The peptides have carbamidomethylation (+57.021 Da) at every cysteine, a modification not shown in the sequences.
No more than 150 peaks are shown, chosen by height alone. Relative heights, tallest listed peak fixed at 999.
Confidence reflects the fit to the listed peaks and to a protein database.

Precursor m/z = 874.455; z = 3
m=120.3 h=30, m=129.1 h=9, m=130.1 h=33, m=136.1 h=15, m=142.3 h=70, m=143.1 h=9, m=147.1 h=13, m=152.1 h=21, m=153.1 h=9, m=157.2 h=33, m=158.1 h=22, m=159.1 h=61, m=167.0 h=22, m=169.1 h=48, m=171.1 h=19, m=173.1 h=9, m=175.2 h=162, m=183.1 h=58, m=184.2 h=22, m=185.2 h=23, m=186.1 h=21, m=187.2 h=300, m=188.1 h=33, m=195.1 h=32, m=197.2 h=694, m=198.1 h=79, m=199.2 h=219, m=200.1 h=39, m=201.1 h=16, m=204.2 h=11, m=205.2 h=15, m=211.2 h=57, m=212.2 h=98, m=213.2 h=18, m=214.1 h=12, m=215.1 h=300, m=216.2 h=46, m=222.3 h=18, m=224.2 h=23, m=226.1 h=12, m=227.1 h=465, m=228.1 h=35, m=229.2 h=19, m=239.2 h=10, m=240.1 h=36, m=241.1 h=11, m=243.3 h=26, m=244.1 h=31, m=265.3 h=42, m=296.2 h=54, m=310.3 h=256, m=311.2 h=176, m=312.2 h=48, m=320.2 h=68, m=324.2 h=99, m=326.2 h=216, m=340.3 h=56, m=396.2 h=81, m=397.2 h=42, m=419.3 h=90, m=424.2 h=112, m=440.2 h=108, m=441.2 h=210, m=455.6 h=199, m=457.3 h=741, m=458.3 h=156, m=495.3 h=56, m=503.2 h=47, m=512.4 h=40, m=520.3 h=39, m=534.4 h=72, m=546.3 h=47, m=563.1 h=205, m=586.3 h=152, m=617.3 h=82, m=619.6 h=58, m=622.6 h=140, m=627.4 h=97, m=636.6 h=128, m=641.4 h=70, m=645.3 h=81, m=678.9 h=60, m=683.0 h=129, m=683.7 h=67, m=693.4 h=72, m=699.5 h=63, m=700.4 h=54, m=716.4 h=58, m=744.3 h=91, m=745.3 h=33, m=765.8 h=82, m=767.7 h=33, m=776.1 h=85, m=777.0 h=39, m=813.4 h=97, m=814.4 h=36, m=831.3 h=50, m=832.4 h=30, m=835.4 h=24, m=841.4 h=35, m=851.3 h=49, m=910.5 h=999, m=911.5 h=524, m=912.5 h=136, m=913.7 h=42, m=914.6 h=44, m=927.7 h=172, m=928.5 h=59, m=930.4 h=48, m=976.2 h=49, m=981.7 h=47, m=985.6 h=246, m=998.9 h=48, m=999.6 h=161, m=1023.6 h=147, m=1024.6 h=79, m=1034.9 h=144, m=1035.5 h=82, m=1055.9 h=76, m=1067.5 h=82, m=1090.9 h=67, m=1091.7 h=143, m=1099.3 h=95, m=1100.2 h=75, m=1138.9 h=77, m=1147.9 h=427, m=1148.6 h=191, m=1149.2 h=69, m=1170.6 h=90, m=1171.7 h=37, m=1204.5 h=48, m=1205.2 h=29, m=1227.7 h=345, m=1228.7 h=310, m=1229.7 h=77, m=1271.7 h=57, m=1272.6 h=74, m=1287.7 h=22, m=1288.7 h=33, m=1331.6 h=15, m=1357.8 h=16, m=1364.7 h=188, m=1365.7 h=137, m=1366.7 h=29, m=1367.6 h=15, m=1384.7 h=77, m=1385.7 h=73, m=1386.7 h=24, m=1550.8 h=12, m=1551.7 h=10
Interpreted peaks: 175.2 y1 +R, 152.1 y2++ +Q, 457.3 y4 +PG, 586.3 y5 +E, 699.5 y6 +I, 813.4 y7 +N, 910.5 y8 +P, 1023.6 y9 +I, 1170.6 y10 +F, 1227.7 y11 +G, 1364.7 y12 +H, 683.0 y12++, 1550.8 y13 +W, 776.1 y13++, 927.7 y16++ +GFV, 1034.9 y18++ +VD, 1099.3 y19++ +E, 1147.9 y20++ +P, 215.1 b2 +IT, 157.2 y1-H2O, 440.2 y4-NH3, 197.2 b2-H2O, 310.3 b3-H2O, 187.2 a2, 455.6 y12+++ or y8++, 159.1 imm. W, 458.3 y4 M+1, 814.4 y7 M+1, 911.5 y8 M+1, 1024.6 y9 M+1, 1171.7 y10 M+1, 1228.7 y11 M+1, 1365.7 y12 M+1, 1551.7 y13 M+1
Candidate peptides:
1) ITLPEVDGFVWHGFIPNIEPGQR - 0.99
Matched intensity: 50% | Cleavages seen: 17 of 22 | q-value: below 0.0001 | From protein: Glycogen debranching enzyme GlgX (glgX, I7GFV2) | Residues: 50-72 | Protein's organism: Mycolicibacterium smegmatis | Precursor neutral mass: 2620.343 Da | Order taken from the database: I1-T2, V6-D7, G8-V10, P20-G21

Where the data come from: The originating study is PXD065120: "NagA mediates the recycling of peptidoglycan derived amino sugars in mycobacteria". The sample under study is from Mycolicibacterium smegmatis. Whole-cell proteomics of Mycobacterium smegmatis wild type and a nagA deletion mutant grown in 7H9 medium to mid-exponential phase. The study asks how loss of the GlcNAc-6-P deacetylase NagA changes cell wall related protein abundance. The sample: material: whole cells; medium: Middlebrook 7H9; time: mid-exponential phase (OD600 0.8); genotype: wild type. The digesting enzyme was trypsin. Note that the instrument was Orbitrap Fusion. MS2 resolution: low (0.5 m/z tolerance).